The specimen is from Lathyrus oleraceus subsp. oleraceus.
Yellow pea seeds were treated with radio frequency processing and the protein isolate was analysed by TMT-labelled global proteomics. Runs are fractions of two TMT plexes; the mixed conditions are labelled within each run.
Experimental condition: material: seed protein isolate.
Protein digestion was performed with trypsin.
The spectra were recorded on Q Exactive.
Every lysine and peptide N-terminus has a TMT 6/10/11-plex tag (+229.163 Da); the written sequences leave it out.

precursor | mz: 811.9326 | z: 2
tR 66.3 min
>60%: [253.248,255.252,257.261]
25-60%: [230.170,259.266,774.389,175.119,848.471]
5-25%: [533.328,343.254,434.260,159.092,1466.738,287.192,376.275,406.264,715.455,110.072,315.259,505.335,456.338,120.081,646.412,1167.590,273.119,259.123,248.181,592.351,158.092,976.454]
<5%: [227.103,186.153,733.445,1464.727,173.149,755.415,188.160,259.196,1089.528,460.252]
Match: GFVISDWQGIDR with an M+1 precursor, 90%
Mods: only the fixed ones; Chemical formula: C71[13C]4H113N18[15N]O21; Theoretical neutral mass: 1620.8463 Da; Stretches of unproven order: W7-Q8, G9-D11
Identified fragments: imm. F = 120.081, y1-NH3 = 158.092, imm. W = 159.092, y1 = 175.119, cleaved tag = 230.170, a1 = 259.196, y2-NH3 = 273.119, b1 = 287.192, a2 = 406.264, b2 = 434.260, y4 = 460.252, a3 = 505.335, b3 = 533.328, b4 = 646.412, b5 = 733.445, y6 = 774.389, b6 = 848.471, y8 = 976.454, y9 = 1089.528